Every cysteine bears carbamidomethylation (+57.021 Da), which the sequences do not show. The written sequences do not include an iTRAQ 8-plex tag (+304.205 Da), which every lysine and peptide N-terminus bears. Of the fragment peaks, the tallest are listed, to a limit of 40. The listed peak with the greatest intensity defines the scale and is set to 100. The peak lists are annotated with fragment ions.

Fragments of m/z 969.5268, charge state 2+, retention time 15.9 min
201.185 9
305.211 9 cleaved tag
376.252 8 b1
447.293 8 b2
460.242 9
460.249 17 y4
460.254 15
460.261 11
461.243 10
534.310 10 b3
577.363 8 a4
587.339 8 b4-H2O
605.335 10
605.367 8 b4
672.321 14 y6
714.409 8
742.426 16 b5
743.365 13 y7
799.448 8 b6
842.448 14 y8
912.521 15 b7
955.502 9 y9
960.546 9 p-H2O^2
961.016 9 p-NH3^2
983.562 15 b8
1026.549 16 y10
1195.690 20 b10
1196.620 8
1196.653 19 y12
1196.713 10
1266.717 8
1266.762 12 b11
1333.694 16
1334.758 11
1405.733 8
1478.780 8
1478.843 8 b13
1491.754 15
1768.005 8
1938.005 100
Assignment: AASAHGLALVAPDTSPR
Confidence in the match: almost certain
Modified residues: only the fixed ones
Formula: C77[13C]7H140N25[15N]O26
Cleavages seen: 12 of 16
Observed mass: 1937.039 Da
Residues the ladder does not order: P12-D13, T14-R17

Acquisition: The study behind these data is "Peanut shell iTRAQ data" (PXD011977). Origin (species): Arachis hypogaea. Recorded for this sample: run type: fraction series; material: shell; extract: high-pH reversed-phase peptide fraction; itraq channels: mixed treatment conditions. Protease for the digest: trypsin. MS instrument: TripleTOF 5600.